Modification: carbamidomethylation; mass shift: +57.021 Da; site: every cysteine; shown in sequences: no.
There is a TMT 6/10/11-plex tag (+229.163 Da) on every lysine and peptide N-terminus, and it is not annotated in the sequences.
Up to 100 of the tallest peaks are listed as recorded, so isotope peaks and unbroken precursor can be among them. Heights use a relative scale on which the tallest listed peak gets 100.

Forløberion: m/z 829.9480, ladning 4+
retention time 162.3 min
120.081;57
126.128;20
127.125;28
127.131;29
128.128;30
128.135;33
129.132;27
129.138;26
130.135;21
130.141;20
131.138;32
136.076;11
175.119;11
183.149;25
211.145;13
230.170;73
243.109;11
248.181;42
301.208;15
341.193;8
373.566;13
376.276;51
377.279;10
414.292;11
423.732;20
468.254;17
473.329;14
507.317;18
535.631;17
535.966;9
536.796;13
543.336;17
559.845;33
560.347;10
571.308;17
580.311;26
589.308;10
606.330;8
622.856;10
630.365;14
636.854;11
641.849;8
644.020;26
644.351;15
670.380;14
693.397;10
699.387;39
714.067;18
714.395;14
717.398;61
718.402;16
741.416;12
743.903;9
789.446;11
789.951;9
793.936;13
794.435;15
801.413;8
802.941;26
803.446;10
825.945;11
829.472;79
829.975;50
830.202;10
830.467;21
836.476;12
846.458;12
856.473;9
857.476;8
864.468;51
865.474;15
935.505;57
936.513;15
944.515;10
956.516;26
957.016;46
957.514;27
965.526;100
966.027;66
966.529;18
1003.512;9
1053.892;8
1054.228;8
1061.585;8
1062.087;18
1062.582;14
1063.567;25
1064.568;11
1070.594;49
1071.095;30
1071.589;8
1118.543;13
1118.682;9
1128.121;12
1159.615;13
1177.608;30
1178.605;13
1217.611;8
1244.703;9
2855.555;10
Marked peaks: 376.276 is y1 +K | 693.397 is y4 +SET | 1118.682 is y7 +RLR | 559.845 is y7^2+ | 373.566 is y7^3+ | 802.941 is y11^2+ | 535.631 is y11^3+ | 965.526 is y14^2+ +PLD | 644.020 is y14^3+ | 1070.594 is y16^2+ +PL | 714.067 is y16^3+ | 301.208 is b1 +A | 414.292 is b2 +L | 543.336 is b3 +E | 630.365 is b4 +S | 717.398 is b5 +S | 864.468 is b6 +F | 935.505 is b7 +A | 1063.567 is b8 +Q | 1177.608 is b9 +N | 793.936 is y11-18^2+ | 794.435 is y11-17^2+ | 956.516 is y14-18^2+ | 957.016 is y14-17^2+ | 1061.585 is y16-18^2+ | 1062.087 is y16-17^2+ | 699.387 is b5-18 | 846.458 is b6-18 | 836.476 is a6 | 183.149 is int PL-28 | 211.145 is int PL | 243.109 is int QN | 120.081 is immonium F | 230.170 is cleaved tag | 126.128 is reporter ion | 127.125 is reporter ion | 127.131 is reporter ion | 128.128 is reporter ion | 128.135 is reporter ion | 129.132 is reporter ion | 129.138 is reporter ion | 130.135 is reporter ion | 130.141 is reporter ion | 131.138 is reporter ion | 377.279 is y1 iso1 | 535.966 is y11^3+ iso1 | 560.347 is y7^2+ iso1 | 644.351 is y14^3+ iso1 | 714.395 is y16^3+ iso1 | 718.402 is b5 iso1 | 803.446 is y11^2+ iso1 | 865.474 is b6 iso1 | 936.513 is b7 iso1 | 957.514 is y14-17^2+ iso1 | 966.027 is y14^2+ iso1 | 966.529 is y14^2+ iso2 | 1062.582 is y16-17^2+ iso1 | 1064.568 is b8 iso1 | 1071.095 is y16^2+ iso1 | 1071.589 is y16^2+ iso2 | 1178.605 is b9 iso1
Suggested sequence: ALESSFAQNPLPLDEELDRLRSETK (prob. 99%)
Chemical formula: C139[13C]8H240N36[15N]2O48
Error: -2.6 ppm
Intensity explained: 73%
Bonds covered: 14 of 24
Organism: Homo sapiens
Neutral mass: 3315.763 Da
Residues the ladder does not order: P10-L11, P12-D14, E15-D18, R19-R21, S22-T24

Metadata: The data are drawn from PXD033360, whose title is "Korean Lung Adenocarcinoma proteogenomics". The sample derives from Homo sapiens. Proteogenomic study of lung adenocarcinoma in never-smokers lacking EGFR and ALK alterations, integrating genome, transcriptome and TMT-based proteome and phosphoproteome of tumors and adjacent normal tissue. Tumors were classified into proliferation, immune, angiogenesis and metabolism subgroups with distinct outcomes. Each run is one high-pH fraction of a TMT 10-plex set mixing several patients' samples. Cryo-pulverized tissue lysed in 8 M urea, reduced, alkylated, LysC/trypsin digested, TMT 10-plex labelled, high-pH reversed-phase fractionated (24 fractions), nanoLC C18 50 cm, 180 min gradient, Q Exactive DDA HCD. Sample conditions: material: lung tissue; clinical group: never-smoker lung adenocarcinoma without EGFR or ALK alteration; extract: tryptic peptides, high-pH reversed-phase fraction, global proteome; fraction: 11. The proteins were cleaved with trypsin. MS2 spectra: HCD, acquired on Q Exactive.